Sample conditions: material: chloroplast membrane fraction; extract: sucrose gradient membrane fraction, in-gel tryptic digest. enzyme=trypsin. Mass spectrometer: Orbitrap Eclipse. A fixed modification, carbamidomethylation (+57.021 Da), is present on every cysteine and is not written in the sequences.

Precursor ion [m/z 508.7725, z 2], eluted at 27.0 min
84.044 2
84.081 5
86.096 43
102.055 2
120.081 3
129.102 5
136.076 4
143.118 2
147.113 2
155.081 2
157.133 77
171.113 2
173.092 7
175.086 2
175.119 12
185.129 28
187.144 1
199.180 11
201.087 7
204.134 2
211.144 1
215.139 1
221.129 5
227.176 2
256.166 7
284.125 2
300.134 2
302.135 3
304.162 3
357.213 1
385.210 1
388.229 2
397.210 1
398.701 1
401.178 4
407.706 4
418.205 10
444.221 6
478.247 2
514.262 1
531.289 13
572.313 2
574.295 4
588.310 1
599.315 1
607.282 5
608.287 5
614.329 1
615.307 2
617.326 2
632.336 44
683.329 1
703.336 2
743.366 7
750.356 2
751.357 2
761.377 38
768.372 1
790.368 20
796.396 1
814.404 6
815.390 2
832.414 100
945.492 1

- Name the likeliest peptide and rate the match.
  ALAETLNER - 0.99

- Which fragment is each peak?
  imm(E-H2O) (84.044) | imm(L/I) (86.096) | imm(E) (102.055) | a2 (157.133) | int. AE-CO (173.092) | y1 (175.119) | b2 (185.129) | int. TL-CO (187.144) | int. AE (201.087) | int. TL (215.139) | b3 (256.166) | int. AET-H2O (284.125) | int. AET (302.135) | y2 (304.162) | a4 (357.213) | b4 (385.210) | y3-NH3 (401.178) | y7-H2O++ (407.706) | y3 (418.205) | y4-NH3 (514.262) | y4 (531.289) | y5-H2O (614.329) | y5-NH3 (615.307) | y5 (632.336) | y6-H2O (743.366) | y6 (761.377) | y7-H2O (814.404) | y7-NH3 (815.390) | y7 (832.414) | y8 (945.492)
Further peaks fit a co-eluting peptide: LISEADVNR/2 at m/z 508.77, with b2 (227.176) | y3 (388.229) | y5 (574.295) | y6 (703.336) | y7 (790.368)